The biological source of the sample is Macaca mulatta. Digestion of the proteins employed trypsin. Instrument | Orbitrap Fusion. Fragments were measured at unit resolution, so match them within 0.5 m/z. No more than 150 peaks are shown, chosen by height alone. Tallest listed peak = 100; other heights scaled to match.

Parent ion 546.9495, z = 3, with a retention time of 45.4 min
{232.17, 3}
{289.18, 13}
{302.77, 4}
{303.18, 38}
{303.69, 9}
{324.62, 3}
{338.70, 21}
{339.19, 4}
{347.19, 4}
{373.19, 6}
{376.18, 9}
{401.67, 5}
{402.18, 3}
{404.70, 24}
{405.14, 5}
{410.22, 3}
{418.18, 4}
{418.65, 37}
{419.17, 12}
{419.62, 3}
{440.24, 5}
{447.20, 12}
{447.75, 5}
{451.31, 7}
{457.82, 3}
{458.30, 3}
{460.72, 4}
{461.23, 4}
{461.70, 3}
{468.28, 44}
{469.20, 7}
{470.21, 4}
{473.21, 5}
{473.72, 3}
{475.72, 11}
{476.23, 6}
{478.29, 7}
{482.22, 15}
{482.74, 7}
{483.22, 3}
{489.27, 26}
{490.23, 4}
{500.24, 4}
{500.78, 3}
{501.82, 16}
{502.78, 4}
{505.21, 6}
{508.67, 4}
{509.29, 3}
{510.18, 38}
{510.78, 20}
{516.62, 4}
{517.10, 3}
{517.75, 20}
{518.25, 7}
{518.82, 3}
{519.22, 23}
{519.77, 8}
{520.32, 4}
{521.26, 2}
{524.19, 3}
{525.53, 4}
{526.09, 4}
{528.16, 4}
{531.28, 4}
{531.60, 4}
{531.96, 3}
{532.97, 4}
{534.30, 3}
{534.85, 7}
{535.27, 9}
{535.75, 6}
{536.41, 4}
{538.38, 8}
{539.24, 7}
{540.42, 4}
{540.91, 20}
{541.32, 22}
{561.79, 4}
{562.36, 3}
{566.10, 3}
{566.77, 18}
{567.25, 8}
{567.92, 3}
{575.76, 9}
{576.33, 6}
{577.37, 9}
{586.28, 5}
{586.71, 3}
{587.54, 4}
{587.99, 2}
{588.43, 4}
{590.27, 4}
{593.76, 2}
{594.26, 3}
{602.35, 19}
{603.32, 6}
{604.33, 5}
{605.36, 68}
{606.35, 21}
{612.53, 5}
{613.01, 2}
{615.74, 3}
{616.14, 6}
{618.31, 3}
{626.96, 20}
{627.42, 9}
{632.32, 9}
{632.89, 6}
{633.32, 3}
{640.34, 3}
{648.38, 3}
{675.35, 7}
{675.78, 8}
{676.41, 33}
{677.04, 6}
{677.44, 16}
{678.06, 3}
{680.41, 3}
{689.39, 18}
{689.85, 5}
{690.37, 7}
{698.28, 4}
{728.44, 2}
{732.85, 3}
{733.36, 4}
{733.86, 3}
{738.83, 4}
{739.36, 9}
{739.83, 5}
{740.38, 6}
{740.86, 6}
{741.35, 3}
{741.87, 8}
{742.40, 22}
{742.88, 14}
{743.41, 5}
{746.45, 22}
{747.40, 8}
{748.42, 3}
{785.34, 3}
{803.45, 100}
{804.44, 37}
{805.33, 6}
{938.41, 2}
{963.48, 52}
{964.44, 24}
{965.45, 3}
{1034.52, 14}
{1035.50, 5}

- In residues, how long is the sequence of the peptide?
  It has 12 residues.

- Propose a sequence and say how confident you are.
  [TMTpro]-YHAC[Carbamidomethyl]GGSLLNSR, 0.99

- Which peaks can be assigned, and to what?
  303.18 is b2 2+; 338.70 is b3 2+; 376.18 is y3; 418.65 is b4 2+; 447.20 is b5 2+; 468.28 is b1; 469.20 is b1 M+1; 475.72 is b6 2+; 482.22 is y9 2+; 489.27 is y4; 490.23 is y4 M+1; 510.18 is b7-H2O 2+; 517.75 is y10 2+; 519.22 is b7 2+; 540.91 is p-H2O 3+; 566.77 is b8-H2O 2+; 575.76 is b8 2+; 577.37 is a2; 602.35 is y5; 603.32 is y5 M+1; 605.36 is b2; 606.35 is b2 M+1; 632.32 is b9 2+; 648.38 is a3; 676.41 is b3; 689.39 is y6 or b10 2+; 746.45 is y7; 747.40 is y7 M+1; 803.45 is y8; 804.44 is y8 M+1; 963.48 is y9; 964.44 is y9 M+1; 1034.52 is y10; 1035.50 is y10 M+1

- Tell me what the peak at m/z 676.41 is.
  The m/z 676.41 peak is b3, meaning the first 3 residues (YHA), charge 1+.

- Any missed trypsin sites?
  Zero missed sites.